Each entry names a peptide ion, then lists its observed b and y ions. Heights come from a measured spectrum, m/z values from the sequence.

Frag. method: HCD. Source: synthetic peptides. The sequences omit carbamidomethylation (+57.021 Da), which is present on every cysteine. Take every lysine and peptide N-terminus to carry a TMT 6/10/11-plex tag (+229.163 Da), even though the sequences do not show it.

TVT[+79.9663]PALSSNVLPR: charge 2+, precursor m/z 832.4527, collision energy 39
175.12   21 <y1>, 272.17   28 <y2>, 331.22   69 <b1>, 385.26   9 <y3>, 430.29   35 <b2>, 484.32   7 <y4>, 598.37   4 <y5>, 685.40   6 <y6>, 772.43   15 <y7>, 779.39   8 <b5>,
885.52   12 <y8>, 956.55   7 <y9>, 1053.61   100 <y10>

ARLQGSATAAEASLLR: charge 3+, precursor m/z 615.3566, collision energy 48
175.12   100 <y1>, 229.16   23 <b2++>, 285.70   3 <b3++>, 288.20   13 <y2>, 301.21   15 <b1>, 349.73   6 <b4++>, 378.24   4 <b5++>, 401.29   7 <y3>, 421.76   17 <b6++>, 457.27   16 <b7++>,
488.32   14 <y4>, 507.80   56 <b8++>, 543.32   71 <b9++>, 559.36   37 <y5>, 570.39   19 <b3>, 578.84   46 <b10++>, 643.36   33 <b11++>, 678.88   3 <b12++>, 688.40   15 <y6>, 698.45   2 <b4>,
755.47   2 <b5>, 759.44   19 <y7>, 830.47   15 <y8>, 842.50   3 <b6>, 913.54   5 <b7>, 931.52   8 <y9>, 1002.56   4 <y10>, 1014.59   4 <b8>, 1085.63   3 <b9>, 1089.59   2 <y11>,
1146.61   4 <y12>, 1156.66   3 <b10>, 1274.67   1 <y13>, 1285.71   2 <b11>

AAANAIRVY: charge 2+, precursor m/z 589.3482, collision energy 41
182.08   12 <y1>, 281.15   3 <y2>, 301.21   21 <b1>, 372.24   21 <b2>, 437.25   10 <y3>, 443.28   23 <b3>, 449.28   27 <b7++>, 550.33   5 <y4>, 557.32   87 <b4>, 621.37   6 <y5>,
628.36   100 <b5>, 735.41   6 <y6>, 741.45   24 <b6>, 806.45   11 <y7>, 877.49   21 <y8>

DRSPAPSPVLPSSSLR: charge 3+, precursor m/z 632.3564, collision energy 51
175.12   100 <y1>, 251.15   51 <b2++>, 288.20   14 <y2>, 294.67   12 <b3++>, 323.68   3 <y6++>, 343.20   6 <b4++>, 345.20   39 <b1>, 375.24   9 <y3>, 378.71   30 <b5++>, 427.24   23 <b6++>,
462.27   18 <y4>, 470.76   30 <b7++>, 501.30   22 <b2>, 519.28   18 <b8++>, 549.30   35 <y5>, 568.82   16 <b9++>, 588.33   6 <b3>, 625.36   3 <b10++>, 646.35   74 <y6>, 685.38   11 <b4>,
756.42   32 <b5>, 759.44   21 <y7>, 853.47   5 <b6>, 858.50   11 <y8>, 940.50   11 <b7>, 955.56   11 <y9>, 1042.59   3 <y10>, 1136.63   4 <b9>, 1139.64   5 <y11>

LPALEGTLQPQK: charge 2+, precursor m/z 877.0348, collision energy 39
343.25   100 <b1>, 376.28   44 <y1>, 440.31   5 <b2>, 504.33   8 <y2>, 511.34   15 <b3>, 601.39   98 <y3>, 624.43   9 <b4>, 705.91   1 <y11++>, 729.45   8 <y4>, 753.47   8 <b5>,
842.53   4 <y5>, 911.54   7 <b7>, 943.58   2 <y6>, 1000.60   7 <y7>, 1024.62   4 <b8>, 1129.64   3 <y8>, 1152.68   6 <b9>, 1242.73   1 <y9>, 1410.82   5 <y11>

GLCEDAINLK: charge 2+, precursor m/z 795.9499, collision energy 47
287.19   81 <b1>, 376.28   44 <y1>, 400.28   37 <b2>, 489.36   16 <y2>, 560.31   21 <b3>, 603.40   14 <y3>, 689.35   14 <b4>, 716.49   3 <y4>, 787.52   5 <y5>, 804.38   100 <b5>,
875.41   22 <b6>, 988.50   4 <b7>, 1102.54   3 <b8>

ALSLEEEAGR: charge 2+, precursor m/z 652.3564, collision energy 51
175.12   78 <y1>, 232.14   17 <y2>, 301.21   99 <b1>, 303.18   44 <y3>, 414.29   60 <b2>, 432.22   17 <y4>, 501.32   100 <b3>, 561.26   11 <y5>, 614.41   30 <b4>, 690.31   3 <y6>,
743.45   31 <b5>, 803.39   2 <y7>, 872.49   6 <b6>, 890.42   4 <y8>, 1003.51   2 <y9>

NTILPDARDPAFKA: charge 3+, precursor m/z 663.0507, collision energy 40
344.21   19 <b1>, 381.74   5 <y5++>, 445.26   30 <b2>, 447.31   14 <y2>, 517.30   9 <y7++>, 552.82   100 <y8++>, 555.83   4 <b8++>, 558.34   47 <b3>, 594.38   17 <y3>, 613.34   14 <b9++>,
658.86   4 <y10++>, 665.42   9 <y4>, 671.43   37 <b4>, 715.40   4 <y11++>, 762.47   50 <y5>, 822.47   4 <y13++>, 877.50   9 <y6>, 883.51   31 <b6>, 1104.64   3 <y8>

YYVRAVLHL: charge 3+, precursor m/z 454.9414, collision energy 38
132.10   11 <y1>, 269.16   22 <y2>, 382.24   2 <y3>, 393.23   15 <b1>, 406.24   36 <b4++>, 441.76   35 <b5++>, 481.31   1 <y4>, 491.29   100 <b6++>, 547.83   86 <b7++>, 552.35   1 <y5>,
556.30   17 <b2>, 616.36   12 <b8++>, 655.37   7 <b3>, 811.47   2 <b4>, 882.50   2 <b5>, 970.58   1 <y8>, 981.57   8 <b6>, 1094.66   3 <b7>

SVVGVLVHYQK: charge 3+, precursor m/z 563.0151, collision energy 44
317.20   15 <b1>, 376.28   43 <y1>, 402.73   19 <y4++>, 416.27   25 <b2>, 504.33   60 <y2>, 510.82   1 <b8++>, 515.34   20 <b3>, 572.36   96 <b4>, 667.40   70 <y3>, 671.43   100 <b5>,
784.51   62 <b6>, 804.46   19 <y4>, 883.58   21 <b7>, 903.52   4 <y5>, 1016.61   1 <y6>, 1172.70   1 <y8>

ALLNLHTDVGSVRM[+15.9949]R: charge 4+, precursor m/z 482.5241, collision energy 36
175.12   12 <y1>, 301.21   16 <b1>, 322.15   1 <y2>, 391.86   7 <y10+++>, 410.73   16 <y7++>, 414.29   50 <b2>, 429.56   1 <y11+++>, 446.28   6 <b6++>, 468.24   7 <y8++>, 496.81   4 <b7++>,
518.76   24 <y9++>, 527.38   45 <b3>, 535.98   1 <b13+++>, 554.32   16 <b8++>, 587.29   11 <y10++>, 603.86   3 <b9++>, 632.37   4 <b10++>, 641.42   100 <b4>, 643.84   2 <y11++>, 675.88   2 <b11++>,
700.86   2 <y12++>, 754.50   35 <b5>, 935.47   1 <y8>

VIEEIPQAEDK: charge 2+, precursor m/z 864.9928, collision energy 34
329.24   55 <b1>, 376.28   72 <y1>, 442.32   27 <b2>, 458.75   4 <y6++>, 491.30   17 <y2>, 515.29   1 <y7++>, 571.37   26 <b3>, 620.35   9 <y3>, 691.38   12 <y4>, 700.41   85 <b4>,
813.49   73 <b5>, 819.44   4 <y5>, 910.54   2 <b6>, 916.49   100 <y6>, 1029.58   12 <y7>, 1038.60   3 <b7>, 1109.64   2 <b8>, 1158.62   8 <y8>, 1238.68   3 <b9>, 1287.66   8 <y9>,
1353.71   6 <b10>, 1400.75   11 <y10>

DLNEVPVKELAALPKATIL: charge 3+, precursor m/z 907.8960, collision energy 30
345.20   14 <b1>, 436.29   4 <y6++>, 458.28   6 <b2>, 572.32   5 <b3>, 677.41   18 <b8++>, 701.37   19 <b4>, 741.93   40 <b9++>, 798.47   45 <b10++>, 800.44   29 <b5>, 833.99   44 <b11++>,
863.57   9 <y12++>, 869.51   74 <b12++>, 871.58   77 <y6>, 926.05   100 <b13++>, 961.63   39 <y14++>, 984.67   15 <y7>, 996.56   5 <b7>, 1011.16   13 <y15++>, 1055.70   17 <y8>, 1075.68   5 <y16++>,
1126.74   16 <y9>, 1132.70   6 <y17++>, 1189.25   6 <y18++>, 1239.82   6 <y10>, 1368.87   3 <y11>

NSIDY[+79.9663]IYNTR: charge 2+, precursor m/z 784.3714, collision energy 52
175.12   72 <y1>, 276.17   25 <y2>, 344.21   55 <b1>, 390.21   11 <y3>, 431.25   60 <b2>, 544.33   16 <b3>, 553.27   7 <y4>, 659.36   100 <b4>, 666.36   3 <y5>, 902.39   6 <b5>,
909.39   1 <y6>